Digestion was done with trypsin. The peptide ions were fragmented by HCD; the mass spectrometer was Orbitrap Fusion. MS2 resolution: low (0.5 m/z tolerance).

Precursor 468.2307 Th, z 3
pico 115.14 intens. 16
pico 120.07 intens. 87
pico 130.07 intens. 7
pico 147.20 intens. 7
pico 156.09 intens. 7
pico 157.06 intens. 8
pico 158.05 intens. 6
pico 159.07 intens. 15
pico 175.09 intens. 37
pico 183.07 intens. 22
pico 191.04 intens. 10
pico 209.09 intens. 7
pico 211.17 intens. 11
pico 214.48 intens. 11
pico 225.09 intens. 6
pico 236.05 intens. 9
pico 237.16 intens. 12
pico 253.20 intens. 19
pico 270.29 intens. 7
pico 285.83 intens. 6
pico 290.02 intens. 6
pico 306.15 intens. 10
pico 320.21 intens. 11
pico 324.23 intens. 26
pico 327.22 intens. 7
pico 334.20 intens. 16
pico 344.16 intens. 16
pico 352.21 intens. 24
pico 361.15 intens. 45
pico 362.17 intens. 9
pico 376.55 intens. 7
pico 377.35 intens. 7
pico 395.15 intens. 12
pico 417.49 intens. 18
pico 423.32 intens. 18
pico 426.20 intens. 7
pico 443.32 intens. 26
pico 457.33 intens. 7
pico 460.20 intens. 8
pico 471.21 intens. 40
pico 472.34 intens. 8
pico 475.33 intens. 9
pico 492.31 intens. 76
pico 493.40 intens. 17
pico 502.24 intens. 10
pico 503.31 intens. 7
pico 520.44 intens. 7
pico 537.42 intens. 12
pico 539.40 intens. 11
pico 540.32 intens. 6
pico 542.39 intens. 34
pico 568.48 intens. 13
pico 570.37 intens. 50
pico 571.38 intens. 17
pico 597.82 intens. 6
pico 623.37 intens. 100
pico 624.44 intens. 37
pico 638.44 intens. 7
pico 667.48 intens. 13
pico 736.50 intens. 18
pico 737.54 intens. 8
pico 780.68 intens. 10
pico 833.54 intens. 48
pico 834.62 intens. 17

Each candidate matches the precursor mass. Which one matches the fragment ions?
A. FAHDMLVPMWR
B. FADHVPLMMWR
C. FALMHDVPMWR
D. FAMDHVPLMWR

Option: B; peptide: FADHVPLMMWR.

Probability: 99%
Interpreted peaks: {"y4": 623.37, "imm. F": 120.07, "y3": 492.31, "b5": 570.37, "y6": 833.54, "y2": 361.15, "b4": 471.21, "y4 13C": 624.44, "y1": 175.09, "y6^2+": 417.49, "y5": 736.50, "y6 13C": 834.62, "b5 13C": 571.38, "y3 13C": 493.40, "b3 or b6^2+": 334.20, "imm. W": 159.07, "b6": 667.48, "a3": 306.15, "y2 13C": 362.17, "b4 13C": 472.34, "y5 13C": 737.54, "b5^2+": 285.83}